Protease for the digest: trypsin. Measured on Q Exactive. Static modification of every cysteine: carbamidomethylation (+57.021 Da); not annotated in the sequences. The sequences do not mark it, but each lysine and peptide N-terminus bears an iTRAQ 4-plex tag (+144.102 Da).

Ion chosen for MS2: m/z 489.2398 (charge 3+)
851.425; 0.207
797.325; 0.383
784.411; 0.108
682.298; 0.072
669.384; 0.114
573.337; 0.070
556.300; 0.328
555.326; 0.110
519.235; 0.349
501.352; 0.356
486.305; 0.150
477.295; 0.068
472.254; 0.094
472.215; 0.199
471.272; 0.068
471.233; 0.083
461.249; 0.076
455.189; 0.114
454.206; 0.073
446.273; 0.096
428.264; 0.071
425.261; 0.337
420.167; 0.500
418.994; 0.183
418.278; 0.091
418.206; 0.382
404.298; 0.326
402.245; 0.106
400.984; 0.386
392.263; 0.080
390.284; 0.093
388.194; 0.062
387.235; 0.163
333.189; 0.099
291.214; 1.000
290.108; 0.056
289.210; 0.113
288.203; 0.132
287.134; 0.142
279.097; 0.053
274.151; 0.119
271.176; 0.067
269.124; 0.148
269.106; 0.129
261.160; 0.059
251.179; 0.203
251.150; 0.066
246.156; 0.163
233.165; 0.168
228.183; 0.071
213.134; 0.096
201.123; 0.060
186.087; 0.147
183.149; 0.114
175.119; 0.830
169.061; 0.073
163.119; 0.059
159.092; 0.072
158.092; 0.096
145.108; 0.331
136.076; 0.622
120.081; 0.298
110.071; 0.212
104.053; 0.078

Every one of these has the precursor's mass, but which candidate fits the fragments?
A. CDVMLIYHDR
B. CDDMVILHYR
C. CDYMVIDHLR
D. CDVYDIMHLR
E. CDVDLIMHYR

D fits best.

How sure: 0.99
Labelled peaks: 104.053 Imm-M; 110.071 Imm-H; 136.076 Imm-Y; 145.108 cleaved tag; 158.092 y1-NH3; 175.119 y1; 213.134 y3++; 271.176 y2-NH3; 288.203 y2; 420.167 b2; 425.261 y3; 519.235 b3; 556.300 y4; 669.384 y5; 682.298 b4; 784.411 y6; 797.325 b5